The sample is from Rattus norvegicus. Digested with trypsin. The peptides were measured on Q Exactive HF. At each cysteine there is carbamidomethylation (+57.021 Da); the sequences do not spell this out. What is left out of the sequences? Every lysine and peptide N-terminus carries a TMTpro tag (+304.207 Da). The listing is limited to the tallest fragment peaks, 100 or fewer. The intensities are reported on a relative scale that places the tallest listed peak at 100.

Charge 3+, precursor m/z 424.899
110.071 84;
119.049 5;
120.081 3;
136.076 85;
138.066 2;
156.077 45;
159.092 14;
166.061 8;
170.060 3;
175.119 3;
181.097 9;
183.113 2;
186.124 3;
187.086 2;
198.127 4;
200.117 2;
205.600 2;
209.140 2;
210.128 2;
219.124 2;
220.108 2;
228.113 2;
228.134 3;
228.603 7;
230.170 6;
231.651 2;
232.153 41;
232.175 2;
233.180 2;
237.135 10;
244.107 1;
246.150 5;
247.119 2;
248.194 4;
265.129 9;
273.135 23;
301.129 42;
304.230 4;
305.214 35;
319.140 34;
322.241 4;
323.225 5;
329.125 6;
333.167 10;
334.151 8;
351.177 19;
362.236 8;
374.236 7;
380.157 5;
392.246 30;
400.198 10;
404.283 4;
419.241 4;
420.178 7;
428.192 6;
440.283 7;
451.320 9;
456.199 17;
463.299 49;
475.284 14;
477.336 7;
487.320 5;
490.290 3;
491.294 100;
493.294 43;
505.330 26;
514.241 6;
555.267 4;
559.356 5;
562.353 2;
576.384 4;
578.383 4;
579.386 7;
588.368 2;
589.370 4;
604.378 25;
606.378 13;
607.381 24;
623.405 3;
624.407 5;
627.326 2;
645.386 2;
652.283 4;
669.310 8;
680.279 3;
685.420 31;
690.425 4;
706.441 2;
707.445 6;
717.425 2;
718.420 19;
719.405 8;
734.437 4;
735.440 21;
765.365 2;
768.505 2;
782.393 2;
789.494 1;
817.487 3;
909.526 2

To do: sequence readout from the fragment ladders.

Precursor m/z 424.899 at 3+ works out to 1271.675 Da neutral mass.

y ladder, starting at 19.018 for water plus a proton, read from the C-terminus:
y1 156.077: +137.059 = H
y2 319.140: +163.063 = Y
y3 456.199: +137.059 = H
y4 555.267: +99.068 = V
y5 669.310: +114.043 = N
y6 782.393: +113.083 = L/I
What remains between the final y ion and the whole peptide (MH+)? 490.29 = W with the terminal +304.21

b series, N-terminal residue first, counted from a proton (1.007):
b1 491.294: +490.287 = W with the terminal +304.21
b2 604.378: +113.084 = L/I
b3 718.420: +114.042 = N
b4 817.487: +99.067 = V
Last b -> MH+ - H2O (whole peptide): 437.18 = a stretch of undetermined residues

The assignment is WLNVHYH, and calculation gives its mass as 1271.674 Da. Note that the steps do not separate L from I.

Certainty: 99%
Matched peaks: 110.071 is H immonium, 136.076 is Y immonium, 138.066 is y1-18, 156.077 is y1, 159.092 is W immonium, 209.140 is internal-VH-28, 228.134 is internal-LN, 228.603 is y3^2, 237.135 is internal-VH, 301.129 is y2-18, 305.214 is intact tag, 319.140 is y2, 351.177 is internal-NVH, 400.198 is internal-VHY, 456.199 is y3, 463.299 is a1, 491.294 is b1, 514.241 is internal-NVHY, 555.267 is y4, 576.384 is a2, 604.378 is b2, 652.283 is y5-17, 669.310 is y5, 690.425 is a3, 718.420 is b3, 765.365 is y6-17, 782.393 is y6, 789.494 is a4, 817.487 is b4